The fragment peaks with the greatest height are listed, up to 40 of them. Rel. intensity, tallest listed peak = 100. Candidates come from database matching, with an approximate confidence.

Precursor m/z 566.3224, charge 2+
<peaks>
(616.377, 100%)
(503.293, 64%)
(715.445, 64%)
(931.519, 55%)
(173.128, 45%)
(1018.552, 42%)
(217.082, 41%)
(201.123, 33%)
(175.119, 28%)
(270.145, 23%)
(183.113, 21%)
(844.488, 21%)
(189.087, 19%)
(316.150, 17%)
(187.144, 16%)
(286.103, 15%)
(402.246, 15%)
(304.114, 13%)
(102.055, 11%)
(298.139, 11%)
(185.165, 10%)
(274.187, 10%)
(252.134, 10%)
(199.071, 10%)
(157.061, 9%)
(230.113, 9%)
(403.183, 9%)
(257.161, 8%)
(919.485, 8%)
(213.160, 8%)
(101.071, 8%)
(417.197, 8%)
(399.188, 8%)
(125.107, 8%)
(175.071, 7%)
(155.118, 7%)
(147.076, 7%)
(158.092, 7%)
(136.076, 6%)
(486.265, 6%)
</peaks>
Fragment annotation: 175.119: y1 +R, 274.187: y2 +V, 402.246: y3 +Q, 503.293: y4 +T, 616.377: y5 +I, 715.445: y6 +V, 844.488: y7 +E, 931.519: y8 +S, 1018.552: y9 +S, 201.123: b2 +LS, 417.197: b4 +SE, 158.092: y1-17, 257.161: y2-17, 486.265: y4-17, 183.113: b2-18, 270.145: b3-18, 399.188: b4-18, 173.128: a2, 147.076: internal SS-28, 157.061: internal SS-18, 175.071: internal SS, 185.165: internal VI-28, 189.087: internal SE-28, 199.071: internal SE-18, 213.160: internal VI, 217.082: internal SE, 230.113: internal TQ, 286.103: internal SSE-18, 298.139: internal SEV-18, 304.114: internal SSE, 316.150: internal SEV, 403.183: internal SSEV, 101.071: imm Q, 102.055: imm E
ID: LSSEVITQVR 99%
PTMs: none; Chemical formula: C48H86N14O17; Precursor error: +0.6 ppm; Intensity explained: 93%; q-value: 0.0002; Precursor neutral mass: 1130.630 Da

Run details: Source organism: Synechococcus elongatus PCC 7942 = FACHB-805. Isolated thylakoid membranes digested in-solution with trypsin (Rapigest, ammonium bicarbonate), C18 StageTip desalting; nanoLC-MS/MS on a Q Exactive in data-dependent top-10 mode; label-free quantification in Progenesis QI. Recorded for this sample: strain: PCC 7942; material: isolated thylakoid membranes; genotype: wild type; medium: BG11; treatment: growth light (40 µmol photons m-2 s-1); time: 14 days. The proteins were cleaved with trypsin. These spectra were measured on Q Exactive.